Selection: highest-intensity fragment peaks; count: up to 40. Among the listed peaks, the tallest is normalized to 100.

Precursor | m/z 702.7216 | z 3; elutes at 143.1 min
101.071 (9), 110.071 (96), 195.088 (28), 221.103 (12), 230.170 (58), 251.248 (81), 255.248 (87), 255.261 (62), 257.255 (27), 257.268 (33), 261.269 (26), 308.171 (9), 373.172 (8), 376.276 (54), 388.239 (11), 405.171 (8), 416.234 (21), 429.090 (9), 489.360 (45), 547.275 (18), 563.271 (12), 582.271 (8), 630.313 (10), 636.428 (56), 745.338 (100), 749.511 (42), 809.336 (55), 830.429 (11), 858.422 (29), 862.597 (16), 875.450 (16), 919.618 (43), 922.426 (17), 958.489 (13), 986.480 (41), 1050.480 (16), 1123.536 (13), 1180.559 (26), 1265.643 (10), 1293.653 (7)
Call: (+229.16)-GEMM(+15.99)DLQHGLLFLK(+229.16) 80% / (+229.16)-GEM(+15.99)MDLQHGLLFLK(+229.16) 20%
Source protein: L-lactate dehydrogenase (A0A3Q2GQM8)
Position in protein: 61-74
Species: Cyprinodon variegatus
Ions assigned for the leading candidate: 376.28 [y1], 489.36 [y2], 636.43 [y3], 749.51 [y4], 862.60 [y5], 919.62 [y6], 416.23 [b2], 547.28 [b3], 809.34 [b5], 922.43 [b6], 1050.48 [b7], 630.31 [b4-64], 745.34 [b5-64], 858.42 [b6-64], 986.48 [b7-64], 1123.54 [b8-64], 1180.56 [b9-64], 1293.65 [b10-64], 388.24 [a2], 308.17 [HGL internal], 101.07 [imm(Q)], 110.07 [imm(H)], 230.17 [intact tag]

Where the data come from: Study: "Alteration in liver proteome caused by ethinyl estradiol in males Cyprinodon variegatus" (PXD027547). The biological source of the sample is Cyprinodon variegatus. Experimental condition: run type: fraction series; material: liver; sex: male; TMT mix: 5 ethinyl estradiol 100 ng/L pools and 5 solvent control (DMSO) pools; time: 7 days exposure. The sample was digested using trypsin. For these measurements the instrument was LTQ Orbitrap Elite.